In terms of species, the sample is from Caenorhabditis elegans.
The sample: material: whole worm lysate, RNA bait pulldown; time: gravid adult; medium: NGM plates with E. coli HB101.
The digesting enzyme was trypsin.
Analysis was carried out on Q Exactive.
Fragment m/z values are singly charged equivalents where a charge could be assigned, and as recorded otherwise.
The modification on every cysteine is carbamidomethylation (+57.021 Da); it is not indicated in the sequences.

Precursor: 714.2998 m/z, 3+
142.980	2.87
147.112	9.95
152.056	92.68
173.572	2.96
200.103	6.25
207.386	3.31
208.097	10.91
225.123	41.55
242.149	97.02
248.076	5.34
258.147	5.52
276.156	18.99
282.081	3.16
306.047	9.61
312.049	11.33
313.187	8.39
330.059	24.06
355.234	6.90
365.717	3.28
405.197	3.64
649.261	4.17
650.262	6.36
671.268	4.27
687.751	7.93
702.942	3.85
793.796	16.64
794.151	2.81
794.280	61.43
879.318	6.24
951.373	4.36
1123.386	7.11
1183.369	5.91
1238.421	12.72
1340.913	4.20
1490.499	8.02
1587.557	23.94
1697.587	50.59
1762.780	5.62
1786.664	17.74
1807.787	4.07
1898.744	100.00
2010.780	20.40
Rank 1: LQLAQPDHDN[+0.9840]EDDEDEEK (confidence 95%)
Mods: deamidation on N10
Calculated monoisotopic mass: 2139.8716 Da
Mass error: +2.8 ppm
Explained intensity: 55%
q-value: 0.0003
Species: Caenorhabditis elegans
Residues the ladder does not order: L1-Q2, A4-Q5, D7-H8, N10-E11, E14-D15
Fragment assignments:
242.149	b2
794.280	y13^2
1697.587	y14-H2O
225.123	b2-NH3
1587.557	y13
2010.780	y17-NH3
276.156	y2
1786.664	y15
1238.421	y10
147.112	y1
313.187	int. QLA
1490.499	y12
1123.386	y9
355.234	b3
200.103	int. AQ
879.318	y7
258.147	y2-H2O
649.261	y5
405.197	y3